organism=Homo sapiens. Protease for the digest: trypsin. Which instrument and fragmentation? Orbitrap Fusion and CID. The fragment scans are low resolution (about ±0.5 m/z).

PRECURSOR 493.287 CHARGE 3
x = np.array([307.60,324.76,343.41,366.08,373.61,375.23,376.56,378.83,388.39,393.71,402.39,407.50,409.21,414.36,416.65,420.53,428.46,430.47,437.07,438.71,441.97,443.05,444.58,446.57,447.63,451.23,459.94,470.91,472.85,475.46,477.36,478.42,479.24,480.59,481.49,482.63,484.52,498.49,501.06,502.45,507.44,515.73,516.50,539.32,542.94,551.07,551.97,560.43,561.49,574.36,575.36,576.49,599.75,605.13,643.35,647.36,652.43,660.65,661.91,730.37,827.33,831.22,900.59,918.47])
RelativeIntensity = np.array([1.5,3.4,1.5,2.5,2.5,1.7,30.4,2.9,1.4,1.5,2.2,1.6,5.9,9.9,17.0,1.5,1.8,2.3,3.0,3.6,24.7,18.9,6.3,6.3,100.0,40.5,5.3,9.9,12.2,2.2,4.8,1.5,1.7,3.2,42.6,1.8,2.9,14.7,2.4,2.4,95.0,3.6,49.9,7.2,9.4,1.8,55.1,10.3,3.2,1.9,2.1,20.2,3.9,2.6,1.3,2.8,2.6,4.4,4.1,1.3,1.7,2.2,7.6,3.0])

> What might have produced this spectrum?
1. (tmt)-SMQPGTSLAK(tmt) [0.99]

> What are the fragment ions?
y1 = 376.56; y2 = 447.63; y3 = 560.43; b3 = 576.49; b6^2 = 416.65; b7^2 = 459.94; b9^2 = 551.97; b9-H2O^2 = 542.94; y3 M+1 = 561.49

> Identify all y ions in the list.
y1, y2 and y3.